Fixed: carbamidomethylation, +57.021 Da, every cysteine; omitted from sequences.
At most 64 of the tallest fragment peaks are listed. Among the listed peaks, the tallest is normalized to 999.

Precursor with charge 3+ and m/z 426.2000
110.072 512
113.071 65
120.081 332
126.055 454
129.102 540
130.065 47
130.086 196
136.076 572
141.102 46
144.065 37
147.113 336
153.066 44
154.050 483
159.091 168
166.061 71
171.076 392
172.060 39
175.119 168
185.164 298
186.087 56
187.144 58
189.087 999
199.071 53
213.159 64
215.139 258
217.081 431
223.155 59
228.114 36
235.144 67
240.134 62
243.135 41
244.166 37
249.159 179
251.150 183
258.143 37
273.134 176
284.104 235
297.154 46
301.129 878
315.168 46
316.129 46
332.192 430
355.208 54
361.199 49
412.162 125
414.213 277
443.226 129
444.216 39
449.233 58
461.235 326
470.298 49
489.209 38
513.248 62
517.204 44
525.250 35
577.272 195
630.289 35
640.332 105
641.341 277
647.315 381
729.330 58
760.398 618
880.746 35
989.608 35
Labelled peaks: 147.113 = y1 +K, 332.192 = y3 +GQ, 461.235 = y4 +E, 647.315 = y5 +W, 760.398 = y6 +L, 449.233 = y7²⁺ +H, 217.081 = b2 +SE, 517.204 = b4 +YH, 630.289 = b5 +L, 129.102 = y1-H2O, 130.086 = y1-NH3, 258.143 = y2-NH3, 315.168 = y3-NH3, 443.226 = y4-H2O, 199.071 = b2-H2O, 189.087 = a2, 489.209 = a4, 186.087 = internal GQ, 223.155 = internal HL-CO, 251.150 = internal HL, 273.134 = internal YH-CO, 301.129 = internal YH, 316.129 = internal WE, 414.213 = internal YHL, 110.072 = imm. H, 136.076 = imm. Y, 159.091 = imm. W
Match: SEYHLWEGQK
Estimated confidence: 90%
Theoretical neutral mass: 1275.5884 Da
Mass error: -8.0 ppm
Matched intensity: 62%
Protein: Uncharacterized protein KIAA0232 (KIAA0232, Q92628)
Taxon: Homo sapiens
Neutral mass: 1275.578 Da
Order not fixed by the main ion series: S1-E2, G8-Q9

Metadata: In terms of species, the sample is from Homo sapiens. Proteins were cut into peptides with trypsin. Frag. method: HCD.